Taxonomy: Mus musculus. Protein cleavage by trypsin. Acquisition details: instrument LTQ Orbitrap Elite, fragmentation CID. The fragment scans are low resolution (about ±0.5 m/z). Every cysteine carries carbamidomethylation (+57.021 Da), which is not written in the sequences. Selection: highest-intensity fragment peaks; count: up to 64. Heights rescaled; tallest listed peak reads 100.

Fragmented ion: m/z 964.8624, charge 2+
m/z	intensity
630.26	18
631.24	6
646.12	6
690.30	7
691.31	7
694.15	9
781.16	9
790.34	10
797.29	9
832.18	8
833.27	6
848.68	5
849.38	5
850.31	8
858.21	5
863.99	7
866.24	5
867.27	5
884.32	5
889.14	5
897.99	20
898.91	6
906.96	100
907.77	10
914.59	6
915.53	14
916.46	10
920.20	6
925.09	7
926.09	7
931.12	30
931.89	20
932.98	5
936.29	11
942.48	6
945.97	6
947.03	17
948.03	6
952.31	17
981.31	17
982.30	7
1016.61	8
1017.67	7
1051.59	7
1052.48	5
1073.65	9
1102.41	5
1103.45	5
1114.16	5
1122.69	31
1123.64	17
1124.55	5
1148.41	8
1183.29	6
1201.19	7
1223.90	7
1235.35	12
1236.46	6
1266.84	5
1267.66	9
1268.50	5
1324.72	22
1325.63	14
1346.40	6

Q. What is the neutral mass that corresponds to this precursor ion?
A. Mass (neutral) 1927.710 Da, computed as (m/z − 1.00728) × 2.

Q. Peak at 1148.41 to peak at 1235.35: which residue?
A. Peak-to-peak difference 86.94; matches serine (S), residue mass 87.03.

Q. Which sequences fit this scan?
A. DSFSQESS[+79.9663]PSS[+79.9663]PSDLAK
Probability correct: 85%
Runners-up: DSFSQESS[+79.9663]PS[+79.9663]SPSDLAK - 5%
Localization is not certain.

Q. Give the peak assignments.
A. 630.26 y6, 797.29 y7, 884.32 y8, 981.31 y9, 1148.41 y10, 1235.35 y11, 790.34 y14++, 906.96 y16++, 694.15 b6, 781.16 b7, 866.24 y8-H2O, 1346.40 y12-H2O, 858.21 y16-H3PO4++, 850.31 b8-H3PO4, 931.12 b8-NH3, 1201.19 b11-H3PO4, 920.20 a8, 631.24 y6 13C, 982.30 y9 13C, 1236.46 y11 13C

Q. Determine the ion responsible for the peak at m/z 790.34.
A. The ion at m/z 790.34 is y14++, corresponding to the last 14 residues (SQESSPSSPSDLAK), charge 2+.